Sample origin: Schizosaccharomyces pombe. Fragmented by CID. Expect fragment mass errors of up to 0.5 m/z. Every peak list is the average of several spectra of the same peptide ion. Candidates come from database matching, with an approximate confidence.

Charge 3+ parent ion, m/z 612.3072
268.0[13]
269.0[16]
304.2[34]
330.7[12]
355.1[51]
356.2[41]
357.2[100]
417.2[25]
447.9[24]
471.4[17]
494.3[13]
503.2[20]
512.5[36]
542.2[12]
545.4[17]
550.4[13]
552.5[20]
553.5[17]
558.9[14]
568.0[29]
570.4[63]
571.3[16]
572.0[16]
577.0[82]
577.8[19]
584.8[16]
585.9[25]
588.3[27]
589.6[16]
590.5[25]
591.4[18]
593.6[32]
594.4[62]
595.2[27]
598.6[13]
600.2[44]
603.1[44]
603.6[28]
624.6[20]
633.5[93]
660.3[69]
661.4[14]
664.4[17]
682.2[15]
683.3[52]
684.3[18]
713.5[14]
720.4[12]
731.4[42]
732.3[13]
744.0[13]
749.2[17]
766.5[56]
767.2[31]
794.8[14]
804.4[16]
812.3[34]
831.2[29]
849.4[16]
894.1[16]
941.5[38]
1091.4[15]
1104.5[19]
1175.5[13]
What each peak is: 304.2 y(2) +ER, 417.2 y(3) +L, 545.4 y(4) +Q, 660.3 y(5) +D, 330.7 y(5)++, 731.4 y(6) +A, 447.9 y(7)++ +Y, 512.5 y(8)++ +E, 577.0 y(9)++ +E, 633.5 y(10)++ +L, 804.4 y(13)++ +ELV, 570.4 b(5), 941.5 b(8) +LEE, 1104.5 b(9) +Y, 1175.5 b(10) +A, 588.3 b(10)++, 766.5 b(13)++ +DQL, 831.2 b(14)++ +E, 471.4 b(8)++ or b(4), 683.3 y(11)++ or b(6), 571.3 b(5) isotope, 661.4 y(5) isotope, 732.3 y(6) isotope
Peptide candidates:
1. LDELVLEEYADQLER (99%)
Mods: none | Molecular formula: C80H127N19O30 | Share of listed intensity explained: 45% | Backbone bonds with an ion: 11 of 14 | Protein: Transcription elongation factor spt6 (spt6, Q09915) | Order taken from the database: L1-D2, E3-V5